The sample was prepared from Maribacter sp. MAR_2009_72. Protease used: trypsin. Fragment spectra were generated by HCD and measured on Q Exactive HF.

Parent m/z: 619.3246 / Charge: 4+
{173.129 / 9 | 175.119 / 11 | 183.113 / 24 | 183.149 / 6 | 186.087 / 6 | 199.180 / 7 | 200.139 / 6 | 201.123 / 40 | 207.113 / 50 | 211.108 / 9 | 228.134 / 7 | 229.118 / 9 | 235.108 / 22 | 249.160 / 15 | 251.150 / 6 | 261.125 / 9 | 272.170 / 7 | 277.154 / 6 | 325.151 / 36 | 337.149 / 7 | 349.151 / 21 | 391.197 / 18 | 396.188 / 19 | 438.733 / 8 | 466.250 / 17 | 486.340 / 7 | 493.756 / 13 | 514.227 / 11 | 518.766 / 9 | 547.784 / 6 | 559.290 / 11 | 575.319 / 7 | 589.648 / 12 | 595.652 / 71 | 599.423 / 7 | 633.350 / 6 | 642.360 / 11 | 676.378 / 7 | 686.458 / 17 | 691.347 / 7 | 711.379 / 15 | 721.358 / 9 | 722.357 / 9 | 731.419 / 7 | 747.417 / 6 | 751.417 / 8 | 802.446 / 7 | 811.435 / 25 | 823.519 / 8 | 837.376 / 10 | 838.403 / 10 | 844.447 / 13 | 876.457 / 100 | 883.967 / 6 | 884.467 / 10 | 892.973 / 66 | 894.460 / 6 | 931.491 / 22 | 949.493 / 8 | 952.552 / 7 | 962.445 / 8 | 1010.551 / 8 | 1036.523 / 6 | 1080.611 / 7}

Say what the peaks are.
175.119,y1 +R
486.340,y4 +VLV
599.423,y5 +I
686.458,y6 +S
823.519,y7 +H
952.552,y8 +E
1080.611,y9 +Q
751.417,y13++
844.447,y15++ +GE
892.973,y16++ +P
595.652,y16+++
633.350,y17+++ +I
711.379,y19+++ +AY
229.118,b2 +EV
883.967,y16-H2O++
884.467,y16-NH3++
211.108,b2-H2O
325.151,b3-H2O
396.188,b4-H2O
201.123,a2
349.151,internal-NAY

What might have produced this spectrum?
EVNAYIPGEGHNLQEHSIVLVR, probability 0.99

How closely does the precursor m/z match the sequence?
From the calculated m/z, 619.3251, an error of -0.8 ppm follows.

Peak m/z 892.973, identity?
m/z 892.973 is labelled y16++, which refers to the last 16 residues (PGEGHNLQEHSIVLVR), charge 2+.

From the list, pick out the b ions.
b2.